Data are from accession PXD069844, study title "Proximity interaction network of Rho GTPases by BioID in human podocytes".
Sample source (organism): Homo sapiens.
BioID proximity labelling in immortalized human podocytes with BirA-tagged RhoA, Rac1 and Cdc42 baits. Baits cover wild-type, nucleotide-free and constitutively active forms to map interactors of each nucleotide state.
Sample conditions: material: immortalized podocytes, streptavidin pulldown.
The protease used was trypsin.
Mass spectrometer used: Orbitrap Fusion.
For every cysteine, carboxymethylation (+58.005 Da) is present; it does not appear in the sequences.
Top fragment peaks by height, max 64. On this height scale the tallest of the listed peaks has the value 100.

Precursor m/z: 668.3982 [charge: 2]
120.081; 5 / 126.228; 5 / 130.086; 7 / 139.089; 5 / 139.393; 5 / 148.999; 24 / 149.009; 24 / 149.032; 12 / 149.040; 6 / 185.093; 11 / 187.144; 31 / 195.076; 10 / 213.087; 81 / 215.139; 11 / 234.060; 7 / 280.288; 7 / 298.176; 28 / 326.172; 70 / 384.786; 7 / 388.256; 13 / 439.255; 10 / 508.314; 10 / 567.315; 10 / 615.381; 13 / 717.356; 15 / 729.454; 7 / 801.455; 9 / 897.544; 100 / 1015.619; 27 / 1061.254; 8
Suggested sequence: [Formyl]-SPLLPAVLEGLAK (confidence 0.35)
Neutral mass: 1334.782 Da
Identified fragments: 130.09 = y1-NH3 | 185.09 = a2 | 195.08 = b2-H2O | 213.09 = b2 | 298.18 = a3 | 326.17 = b3 | 388.26 = y4 | 439.26 = b4 | 567.32 = int(PAVLEG) | 729.45 = y7 | 897.54 = y9